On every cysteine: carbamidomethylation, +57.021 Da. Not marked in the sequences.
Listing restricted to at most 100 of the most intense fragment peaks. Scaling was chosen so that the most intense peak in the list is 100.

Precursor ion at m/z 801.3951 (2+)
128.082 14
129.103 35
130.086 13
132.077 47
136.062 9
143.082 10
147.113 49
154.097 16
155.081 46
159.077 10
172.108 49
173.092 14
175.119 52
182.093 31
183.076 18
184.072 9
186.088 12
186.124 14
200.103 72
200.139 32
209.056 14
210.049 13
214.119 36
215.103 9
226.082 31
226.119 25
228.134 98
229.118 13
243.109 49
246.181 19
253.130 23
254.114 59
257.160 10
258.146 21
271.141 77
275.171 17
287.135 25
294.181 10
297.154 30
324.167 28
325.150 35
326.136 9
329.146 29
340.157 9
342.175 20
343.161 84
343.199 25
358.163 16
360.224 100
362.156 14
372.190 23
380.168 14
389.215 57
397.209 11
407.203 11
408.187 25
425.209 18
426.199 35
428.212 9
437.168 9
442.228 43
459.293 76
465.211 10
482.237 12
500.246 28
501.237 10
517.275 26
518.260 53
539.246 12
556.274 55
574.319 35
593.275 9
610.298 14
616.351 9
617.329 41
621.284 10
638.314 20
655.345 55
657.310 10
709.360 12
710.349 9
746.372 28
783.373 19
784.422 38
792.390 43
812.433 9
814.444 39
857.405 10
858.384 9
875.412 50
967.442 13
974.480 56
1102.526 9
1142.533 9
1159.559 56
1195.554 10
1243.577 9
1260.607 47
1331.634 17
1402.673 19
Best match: QAAATGQVEEVENQK
Certainty: 99%
Other possibilities: -
Chemical formula: C65H108N20O27
Calculated monoisotopic mass: 1600.7693 Da
Error: +4.0 ppm
Share of listed intensity explained: 60%
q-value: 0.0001
Peak labels: y1-H2O+ at 129.103; y1-NH3+ at 130.086; int(AA) at 143.082; y1+ at 147.113; int(AT-H2O) at 155.081; int(TG) at 159.077; a2+ at 172.108; int(AT) at 173.092; b2-H2O+ at 182.093; b2-NH3+ at 183.076; int(GQ) at 186.088; b2+ at 200.103; int(QV-CO) at 200.139; int(AAA) at 214.119; int(QV) at 228.134; int(VE) at 229.118; int(NQ) at 243.109; b3-H2O+ at 253.130; b3-NH3+ at 254.114; y2-H2O+ at 257.160; y2-NH3+ at 258.146; b3+ at 271.141; y2+ at 275.171; int(TGQ) at 287.135; b4-H2O+ at 324.167; b4-NH3+ at 325.150; b4+ at 342.175; int(VEN) at 343.161; int(VEE) at 358.163; y3-NH3+ at 372.190; y3+ at 389.215; b5-NH3+ at 426.199; b6-H2O+ at 482.237; b6+ at 500.246; y4+ at 518.260; b7-H2O+ at 610.298; y5+ at 617.329; b8-H2O+ at 709.360; b8-NH3+ at 710.349; y6+ at 746.372; parent-H2O++ at 792.390; y7-H2O+ at 857.405; y7-NH3+ at 858.384; y7+ at 875.412; b10-H2O+ at 967.442; y8+ at 974.480; y10-NH3+ at 1142.533; y10+ at 1159.559; b12-H2O+ at 1195.554; y11-NH3+ at 1243.577; y11+ at 1260.607; y12+ at 1331.634; y13+ at 1402.673

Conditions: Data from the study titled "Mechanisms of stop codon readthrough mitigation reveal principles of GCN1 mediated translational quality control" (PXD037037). Organisms in this study: Caenorhabditis elegans and Homo sapiens. The proteins had been digested by trypsin. Instrument = Q Exactive HF; fragmentation = HCD.